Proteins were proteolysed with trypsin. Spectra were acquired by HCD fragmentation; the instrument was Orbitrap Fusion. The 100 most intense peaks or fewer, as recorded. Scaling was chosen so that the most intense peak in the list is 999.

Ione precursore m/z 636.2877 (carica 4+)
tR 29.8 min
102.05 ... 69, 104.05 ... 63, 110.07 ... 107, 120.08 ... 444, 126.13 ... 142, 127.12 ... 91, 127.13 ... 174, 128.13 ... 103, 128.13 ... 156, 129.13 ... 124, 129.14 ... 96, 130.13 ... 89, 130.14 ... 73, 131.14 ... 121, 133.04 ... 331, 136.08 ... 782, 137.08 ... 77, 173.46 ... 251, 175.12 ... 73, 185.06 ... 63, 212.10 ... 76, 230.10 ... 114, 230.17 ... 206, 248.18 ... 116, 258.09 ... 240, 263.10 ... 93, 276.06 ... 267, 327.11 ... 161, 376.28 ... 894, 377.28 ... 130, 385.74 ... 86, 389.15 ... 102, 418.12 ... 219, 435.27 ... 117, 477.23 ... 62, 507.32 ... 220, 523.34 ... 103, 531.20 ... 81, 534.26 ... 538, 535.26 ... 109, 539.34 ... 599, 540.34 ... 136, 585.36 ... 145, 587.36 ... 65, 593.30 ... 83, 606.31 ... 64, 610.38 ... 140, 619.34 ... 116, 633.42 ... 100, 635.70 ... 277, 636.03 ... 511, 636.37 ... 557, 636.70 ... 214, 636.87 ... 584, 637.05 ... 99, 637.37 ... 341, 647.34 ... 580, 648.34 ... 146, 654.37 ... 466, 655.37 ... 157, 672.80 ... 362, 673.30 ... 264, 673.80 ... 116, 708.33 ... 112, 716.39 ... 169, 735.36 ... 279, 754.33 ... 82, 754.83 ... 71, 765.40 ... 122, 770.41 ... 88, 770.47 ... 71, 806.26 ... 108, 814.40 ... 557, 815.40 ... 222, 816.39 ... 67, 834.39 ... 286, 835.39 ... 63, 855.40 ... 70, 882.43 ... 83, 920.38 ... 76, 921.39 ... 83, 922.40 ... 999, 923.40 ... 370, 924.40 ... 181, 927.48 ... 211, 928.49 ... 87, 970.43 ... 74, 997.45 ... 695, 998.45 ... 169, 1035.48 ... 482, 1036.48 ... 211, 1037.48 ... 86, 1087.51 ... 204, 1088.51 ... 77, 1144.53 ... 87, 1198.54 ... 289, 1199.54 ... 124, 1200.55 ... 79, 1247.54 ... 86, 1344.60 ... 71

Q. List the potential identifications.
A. [+229.1629]-SC[+57.0215]GLC[+57.0215]DLYPC[+57.0215]C[+57.0215]LC[+57.0215]DYK[+229.1629], probability 99%

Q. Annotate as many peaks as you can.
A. 376.28 is y1+, 539.34 is y2+, 654.37 is y3+, 814.40 is y4+, 927.48 is y5+, 1087.51 is y6+, 1247.54 is y7+, 1344.60 is y8+, 672.80 is y8++, 754.33 is y9++, 477.23 is b2+, 534.26 is b3+, 647.34 is b4+, 922.40 is b6+, 1035.48 is b7+, 1198.54 is b8+, 619.34 is a4+, 230.10 is int. PC[+57.0215]-CO, 258.09 is int. PC[+57.0215], 276.06 is int. C[+57.0215]D, 389.15 is int. LC[+57.0215]D, 418.12 is int. PC[+57.0215]C[+57.0215], 531.20 is int. PC[+57.0215]C[+57.0215]L, 806.26 is int. PC[+57.0215]C[+57.0215]LC[+57.0215]D, 133.04 is imm C(cam), 136.08 is imm Y, 230.17 is tag ion, 126.13 is reporter, 127.12 is reporter, 127.13 is reporter, 128.13 is reporter, 128.13 is reporter, 129.13 is reporter, 129.14 is reporter, 130.13 is reporter, 130.14 is reporter, 131.14 is reporter, 137.08 is imm Y 13C, 377.28 is y1+ 13C, 535.26 is b3+ 13C, 540.34 is y2+ 13C, 648.34 is b4+ 13C, 655.37 is y3+ 13C, 673.30 is y8++ 13C, 673.80 is y8++ 13C2, 754.83 is y9++ 13C, 815.40 is y4+ 13C, 923.40 is b6+ 13C, 924.40 is b6+ 13C2, 928.49 is y5+ 13C, 1036.48 is b7+ 13C, 1037.48 is b7+ 13C2, 1088.51 is y6+ 13C, 1199.54 is b8+ 13C, 1200.55 is b8+ 13C2
Looks chimeric with: [+229.1629]-IC[+57.0215]DTDYIQYPNYC[+57.0215]SFK[+229.1629], charge 4, m/z 637.06; its peaks: 523.34 is y2+, 610.38 is y3+, 770.41 is y4+, 834.39 is b5+, 997.45 is b6+